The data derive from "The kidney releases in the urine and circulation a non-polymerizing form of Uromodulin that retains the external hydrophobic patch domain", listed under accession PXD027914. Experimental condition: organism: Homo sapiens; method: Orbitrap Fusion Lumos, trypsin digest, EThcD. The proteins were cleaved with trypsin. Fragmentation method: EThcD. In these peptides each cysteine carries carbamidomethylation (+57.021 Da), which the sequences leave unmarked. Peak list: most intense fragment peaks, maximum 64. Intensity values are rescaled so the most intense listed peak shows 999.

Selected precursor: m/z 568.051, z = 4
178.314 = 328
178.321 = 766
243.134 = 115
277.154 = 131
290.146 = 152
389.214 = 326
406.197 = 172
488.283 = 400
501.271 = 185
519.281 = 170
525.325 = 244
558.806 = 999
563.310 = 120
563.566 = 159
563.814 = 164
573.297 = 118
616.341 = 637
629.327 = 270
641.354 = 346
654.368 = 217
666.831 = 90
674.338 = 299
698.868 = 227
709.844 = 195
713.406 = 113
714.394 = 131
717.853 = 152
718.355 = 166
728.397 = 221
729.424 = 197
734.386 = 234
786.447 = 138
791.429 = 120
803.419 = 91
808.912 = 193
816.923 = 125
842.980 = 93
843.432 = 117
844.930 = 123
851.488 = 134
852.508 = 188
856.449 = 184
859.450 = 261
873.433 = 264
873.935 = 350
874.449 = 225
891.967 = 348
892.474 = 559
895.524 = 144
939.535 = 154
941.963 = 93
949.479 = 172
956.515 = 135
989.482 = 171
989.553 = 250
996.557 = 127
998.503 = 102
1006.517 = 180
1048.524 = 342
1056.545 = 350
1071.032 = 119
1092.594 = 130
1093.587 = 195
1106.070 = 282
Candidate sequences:
1. RTLHEVVSGERDALMADITR | 99%
Backbone bonds with an ion: 15 of 19 | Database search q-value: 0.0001
Explained peaks: 525.325 -> c4, 573.297 -> z10^2, 641.354 -> c11^2, 654.368 -> c5, 674.338 -> y12^2, 698.868 -> c12^2, 709.844 -> z13^2, 717.853 -> y13^2, 718.355 -> y13^2 isotope, 734.386 -> c13^2, 803.419 -> z7, 808.912 -> z15^2, 816.923 -> y15^2, 852.508 -> c7, 856.449 -> c15^2, 873.433 -> z16^2, 873.935 -> z16^2 isotope, 874.449 -> z8, 891.967 -> c16^2, 892.474 -> c16^2 isotope, 939.535 -> c8, 941.963 -> z17^2, 949.479 -> c17^2, 989.482 -> z9, 996.557 -> c9, 998.503 -> z18^2, 1006.517 -> y18^2, 1048.524 -> y19-NH3^2, 1056.545 -> c19^2